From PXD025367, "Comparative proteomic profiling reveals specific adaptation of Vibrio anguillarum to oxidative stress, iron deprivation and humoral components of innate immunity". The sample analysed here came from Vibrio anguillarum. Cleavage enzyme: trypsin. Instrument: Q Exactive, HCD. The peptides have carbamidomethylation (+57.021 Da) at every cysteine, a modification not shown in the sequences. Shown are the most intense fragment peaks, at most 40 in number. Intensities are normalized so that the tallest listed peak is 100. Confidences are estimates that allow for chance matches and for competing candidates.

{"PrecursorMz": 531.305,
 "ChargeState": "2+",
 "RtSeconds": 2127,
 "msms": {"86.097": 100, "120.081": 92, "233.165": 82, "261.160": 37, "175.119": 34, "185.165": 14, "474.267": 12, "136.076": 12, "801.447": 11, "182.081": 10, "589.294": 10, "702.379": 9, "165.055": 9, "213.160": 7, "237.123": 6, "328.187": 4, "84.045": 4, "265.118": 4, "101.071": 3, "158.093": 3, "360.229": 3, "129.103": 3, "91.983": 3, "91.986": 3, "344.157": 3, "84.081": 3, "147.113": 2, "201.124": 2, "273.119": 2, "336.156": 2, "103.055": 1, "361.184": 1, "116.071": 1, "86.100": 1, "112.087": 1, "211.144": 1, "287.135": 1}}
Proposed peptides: {"FIVLDIADR": "99%"}
Modified residues: none
Calculated mass: 1060.5917 Da
Explained intensity: 86%
Neutral mass: 1060.595 Da
Ions assigned: 86.10 -> immonium L/I; 112.09 -> immonium R-NH3; 120.08 -> immonium F; 158.09 -> y1-NH3; 175.12 -> y1; 185.17 -> int. IV-CO; 213.16 -> int. IV; 233.17 -> a2; 261.16 -> b2; 273.12 -> y2-NH3; 328.19 -> int. VLD; 344.16 -> y3-NH3; 360.23 -> b3; 361.18 -> y3; 474.27 -> y4; 589.29 -> y5; 702.38 -> y6; 801.45 -> y7